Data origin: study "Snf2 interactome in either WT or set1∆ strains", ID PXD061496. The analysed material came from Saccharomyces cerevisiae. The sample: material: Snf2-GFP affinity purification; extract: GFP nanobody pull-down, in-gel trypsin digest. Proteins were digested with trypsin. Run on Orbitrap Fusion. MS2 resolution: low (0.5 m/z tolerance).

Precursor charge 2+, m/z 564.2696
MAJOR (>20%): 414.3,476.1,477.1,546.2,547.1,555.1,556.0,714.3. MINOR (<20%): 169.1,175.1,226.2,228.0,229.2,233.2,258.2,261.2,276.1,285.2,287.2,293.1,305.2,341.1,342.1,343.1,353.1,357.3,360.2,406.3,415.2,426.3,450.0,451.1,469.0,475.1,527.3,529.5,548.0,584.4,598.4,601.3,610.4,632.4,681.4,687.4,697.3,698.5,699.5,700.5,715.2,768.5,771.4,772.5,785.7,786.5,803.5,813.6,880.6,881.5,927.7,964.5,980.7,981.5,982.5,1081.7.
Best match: (+27.99)-GDNDNGLGPLK
Estimated confidence: moderate, 70%
Close rivals: something else - very weak, 30%
Fragment ions: 287.2 -> a3+ | 357.3 -> y3+ | 414.3 -> y4+ | 415.2 -> y4+ iso1 | 527.3 -> y5+ | 555.1 -> precursor-H2O++ | 584.4 -> y6+ | 601.3 -> b6+ | 681.4 -> y7-NH3+ | 697.3 -> b7-NH3+ | 698.5 -> y7+ | 714.3 -> b7+ | 715.2 -> b7+ iso1 | 771.4 -> b8+ | 772.5 -> b8+ iso1 | 813.6 -> y8+ | 927.7 -> y9+ | 964.5 -> b10-NH3+ | 981.5 -> b10+ | 982.5 -> b10+ iso1